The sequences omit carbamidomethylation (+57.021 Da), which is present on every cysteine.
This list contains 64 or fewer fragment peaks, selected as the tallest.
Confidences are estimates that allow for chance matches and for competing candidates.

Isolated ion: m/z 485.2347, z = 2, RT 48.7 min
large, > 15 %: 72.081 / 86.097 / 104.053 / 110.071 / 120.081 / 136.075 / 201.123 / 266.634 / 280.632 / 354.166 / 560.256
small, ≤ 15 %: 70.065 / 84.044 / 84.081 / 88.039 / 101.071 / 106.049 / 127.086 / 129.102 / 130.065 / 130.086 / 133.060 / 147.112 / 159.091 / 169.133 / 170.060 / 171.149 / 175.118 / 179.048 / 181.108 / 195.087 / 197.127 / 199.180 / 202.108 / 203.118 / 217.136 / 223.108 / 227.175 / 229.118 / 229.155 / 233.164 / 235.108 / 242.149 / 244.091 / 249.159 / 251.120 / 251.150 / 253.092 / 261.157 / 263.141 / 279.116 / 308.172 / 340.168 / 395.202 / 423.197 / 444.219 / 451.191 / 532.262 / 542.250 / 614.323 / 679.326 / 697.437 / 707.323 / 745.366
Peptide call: HDLGHFML (leaning, 70%); or anything else (doubtful, 30%)
Observed mass: 968.455 Da
Fragment matches: 263.141 [y2], 253.092 [b2], 423.197 [b4], 560.256 [b5], 280.632 [b5++], 707.323 [b6], 354.166 [b6++], 542.250 [b5-H2O], 395.202 [a4], 532.262 [a5], 679.326 [a6], 195.087 [internal GH], 201.123 [internal DL-CO], 229.118 [internal DL], 251.120 [internal FM-CO], 279.116 [internal FM], 308.172 [internal LGH], 86.097 [imm(L/I)], 88.039 [imm(D)], 104.053 [imm(M)], 110.071 [imm(H)], 120.081 [imm(F)]

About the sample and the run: The origin of the sample is Homo sapiens. Sample details: material: saliva. Cleaved with trypsin. Instrument: Q Exactive; fragmentation: HCD.